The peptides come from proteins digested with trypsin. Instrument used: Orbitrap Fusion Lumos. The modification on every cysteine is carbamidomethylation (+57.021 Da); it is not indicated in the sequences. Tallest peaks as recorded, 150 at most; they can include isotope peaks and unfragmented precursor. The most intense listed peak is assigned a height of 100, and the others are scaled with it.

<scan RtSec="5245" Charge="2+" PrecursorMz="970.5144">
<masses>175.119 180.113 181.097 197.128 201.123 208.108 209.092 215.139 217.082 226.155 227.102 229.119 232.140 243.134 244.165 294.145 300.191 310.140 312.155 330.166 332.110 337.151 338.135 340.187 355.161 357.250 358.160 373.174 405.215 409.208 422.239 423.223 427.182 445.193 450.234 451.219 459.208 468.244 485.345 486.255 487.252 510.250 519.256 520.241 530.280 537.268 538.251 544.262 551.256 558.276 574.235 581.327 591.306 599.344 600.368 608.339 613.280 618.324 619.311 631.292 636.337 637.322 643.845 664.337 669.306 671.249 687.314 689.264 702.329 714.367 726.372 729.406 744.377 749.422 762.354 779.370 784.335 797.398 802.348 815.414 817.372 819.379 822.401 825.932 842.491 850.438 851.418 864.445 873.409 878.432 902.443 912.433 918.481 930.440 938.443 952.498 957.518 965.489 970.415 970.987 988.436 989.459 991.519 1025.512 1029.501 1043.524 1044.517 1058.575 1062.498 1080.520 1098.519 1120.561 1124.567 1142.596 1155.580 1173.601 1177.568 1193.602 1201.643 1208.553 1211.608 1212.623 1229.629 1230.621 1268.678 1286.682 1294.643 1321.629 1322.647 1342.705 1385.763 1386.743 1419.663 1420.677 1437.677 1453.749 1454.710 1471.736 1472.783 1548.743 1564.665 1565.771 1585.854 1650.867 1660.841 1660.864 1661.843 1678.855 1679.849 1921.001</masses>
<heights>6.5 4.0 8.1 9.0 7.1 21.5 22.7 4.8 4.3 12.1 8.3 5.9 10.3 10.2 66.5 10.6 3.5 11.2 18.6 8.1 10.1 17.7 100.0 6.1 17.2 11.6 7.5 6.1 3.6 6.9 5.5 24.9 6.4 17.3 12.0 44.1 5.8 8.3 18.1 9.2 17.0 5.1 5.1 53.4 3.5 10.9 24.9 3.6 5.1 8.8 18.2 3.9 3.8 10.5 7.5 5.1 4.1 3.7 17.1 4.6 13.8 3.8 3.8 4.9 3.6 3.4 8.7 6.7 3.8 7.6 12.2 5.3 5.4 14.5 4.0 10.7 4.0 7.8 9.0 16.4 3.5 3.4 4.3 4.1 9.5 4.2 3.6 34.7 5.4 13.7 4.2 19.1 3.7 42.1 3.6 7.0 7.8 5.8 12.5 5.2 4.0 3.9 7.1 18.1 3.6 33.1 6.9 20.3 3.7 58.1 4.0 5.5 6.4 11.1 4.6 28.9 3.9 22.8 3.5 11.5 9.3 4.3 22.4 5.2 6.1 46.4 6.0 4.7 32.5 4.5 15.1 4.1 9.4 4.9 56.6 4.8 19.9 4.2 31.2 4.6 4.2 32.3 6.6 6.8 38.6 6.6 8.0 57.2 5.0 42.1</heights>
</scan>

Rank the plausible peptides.
QPELSVLDTDLEDKLPK (99%)

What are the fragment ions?
201.123 -> internal LS | 208.108 -> b2-H2O | 209.092 -> b2-NH3 | 215.139 -> internal EL-CO | 217.082 -> internal DT | 226.155 -> y2-H2O | 227.102 -> internal PE | 229.119 -> internal LD | 243.134 -> internal EL | 244.165 -> y2 | 300.191 -> internal LSV | 312.155 -> internal ELS-H2O | 330.166 -> internal ELS | 332.110 -> internal DTD | 337.151 -> b3-H2O | 338.135 -> b3-NH3 | 340.187 -> internal PEL | 355.161 -> b3 | 357.250 -> y3 | 358.160 -> internal DLE | 373.174 -> internal EDK | 445.193 -> internal LDTD | 450.234 -> b4-H2O | 451.219 -> b4-NH3 | 459.208 -> internal TDLE | 468.244 -> b4 | 485.345 -> y4 | 486.255 -> internal LEDK | 537.268 -> b5-H2O | 538.251 -> b5-NH3 | 600.368 -> y5 | 636.337 -> b6-H2O | 637.322 -> b6-NH3 | 643.845 -> y11(2+) | 729.406 -> y6 | 749.422 -> b7-H2O | 842.491 -> y7 | 864.445 -> b8-H2O | 957.518 -> y8 | 965.489 -> b9-H2O | 1058.575 -> y9 | 1080.520 -> b10-H2O | 1098.519 -> b10 | 1155.580 -> y10-H2O | 1173.601 -> y10 | 1193.602 -> b11-H2O | 1211.608 -> b11 | 1268.678 -> y11-H2O | 1286.682 -> y11 | 1322.647 -> b12-H2O | 1385.763 -> y12 | 1437.677 -> b13-H2O | 1472.783 -> y13 | 1565.771 -> b14-H2O | 1585.854 -> y14 | 1678.855 -> b15-H2O | 1679.849 -> b15-H2O M+1

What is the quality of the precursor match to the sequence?
Since the calculated m/z is 970.5148, the error works out to -0.4 ppm.

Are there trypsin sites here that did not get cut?
Yes, 1; the enzyme did not cut after K14.

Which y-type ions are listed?
y2, y3, y4, y5, y6, y7, y8, y9, y10, y11, y12, y13 and y14.